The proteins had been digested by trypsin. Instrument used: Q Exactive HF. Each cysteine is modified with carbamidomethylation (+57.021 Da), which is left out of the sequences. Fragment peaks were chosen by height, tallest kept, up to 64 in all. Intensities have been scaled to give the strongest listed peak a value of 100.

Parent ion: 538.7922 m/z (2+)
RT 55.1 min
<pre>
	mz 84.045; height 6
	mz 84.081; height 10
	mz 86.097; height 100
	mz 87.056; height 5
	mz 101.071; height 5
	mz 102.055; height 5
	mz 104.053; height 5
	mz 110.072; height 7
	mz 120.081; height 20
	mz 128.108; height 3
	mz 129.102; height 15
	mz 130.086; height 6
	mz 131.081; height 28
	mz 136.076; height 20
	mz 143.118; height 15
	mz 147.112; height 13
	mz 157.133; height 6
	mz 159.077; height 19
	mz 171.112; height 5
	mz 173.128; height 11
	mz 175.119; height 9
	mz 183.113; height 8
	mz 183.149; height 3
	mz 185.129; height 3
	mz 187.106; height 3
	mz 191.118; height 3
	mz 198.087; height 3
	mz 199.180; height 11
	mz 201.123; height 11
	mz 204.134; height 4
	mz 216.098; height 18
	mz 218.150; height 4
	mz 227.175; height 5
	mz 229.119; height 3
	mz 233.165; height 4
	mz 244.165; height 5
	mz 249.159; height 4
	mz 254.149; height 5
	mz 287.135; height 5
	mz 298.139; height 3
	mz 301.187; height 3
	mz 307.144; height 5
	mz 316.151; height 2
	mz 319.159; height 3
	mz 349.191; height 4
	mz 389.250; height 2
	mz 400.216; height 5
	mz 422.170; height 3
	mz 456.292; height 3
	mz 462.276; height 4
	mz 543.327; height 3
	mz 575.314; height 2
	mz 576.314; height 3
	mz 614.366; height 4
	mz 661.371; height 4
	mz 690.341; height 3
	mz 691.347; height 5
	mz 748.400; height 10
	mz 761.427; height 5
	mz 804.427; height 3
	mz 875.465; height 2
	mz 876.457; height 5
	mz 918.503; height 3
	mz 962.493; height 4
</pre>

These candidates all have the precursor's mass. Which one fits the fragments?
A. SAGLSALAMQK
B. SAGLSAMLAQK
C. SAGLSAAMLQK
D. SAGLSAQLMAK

D
Looking at matched b and y ions, we get 6 for A, 6 for B, 6 for C and 9 for D.

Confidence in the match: very high, 99%
Peak labels: 147.112 [y1], 218.150 [y2], 349.191 [y3], 462.276 [y4], 661.371 [y6], 748.400 [y7], 918.503 [y9], 159.077 [b2], 216.098 [b3], 129.102 [y1-H2O], 130.086 [y1-NH3], 201.123 [y2-NH3], 198.087 [b3-H2O], 131.081 [a2], 143.118 [internal GL-CO], 171.112 [internal GL], 287.135 [internal SAQ], 400.216 [internal LSAQ], 84.045 [Imm-Q-NH3], 84.081 [Imm-K-NH3], 86.097 [Imm-L/I], 101.071 [Imm-Q], 104.053 [Imm-M]